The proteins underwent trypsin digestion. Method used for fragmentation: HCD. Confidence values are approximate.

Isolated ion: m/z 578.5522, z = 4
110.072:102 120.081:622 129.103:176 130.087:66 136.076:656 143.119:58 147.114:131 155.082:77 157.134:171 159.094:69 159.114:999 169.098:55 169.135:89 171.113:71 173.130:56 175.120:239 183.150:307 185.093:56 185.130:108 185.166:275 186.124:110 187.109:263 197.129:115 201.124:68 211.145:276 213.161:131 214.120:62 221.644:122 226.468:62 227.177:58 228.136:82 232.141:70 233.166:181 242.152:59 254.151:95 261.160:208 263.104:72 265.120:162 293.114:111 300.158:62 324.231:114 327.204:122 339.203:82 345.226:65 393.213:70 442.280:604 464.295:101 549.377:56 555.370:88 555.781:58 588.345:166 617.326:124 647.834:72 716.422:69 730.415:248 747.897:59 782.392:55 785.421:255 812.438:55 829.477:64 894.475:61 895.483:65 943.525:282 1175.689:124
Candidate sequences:
  SVYEPLQTGLIAIDSM[+15.9949]IPIGR + a sodium ion in place of a proton (+21.982 Da) (site open)	weak, 40%
Labelled peaks: {"a2": 159.114, "Y immonium": 136.076, "y4": 442.280, "b2": 187.109, "y1": 175.120, "y4²⁺": 221.644, "int(IPI)": 324.231, "y5": 555.370, "int(PLQ)": 339.203, "y2": 232.141, "y3": 345.226, "y10²⁺": 555.781, "b2-H2O": 169.098}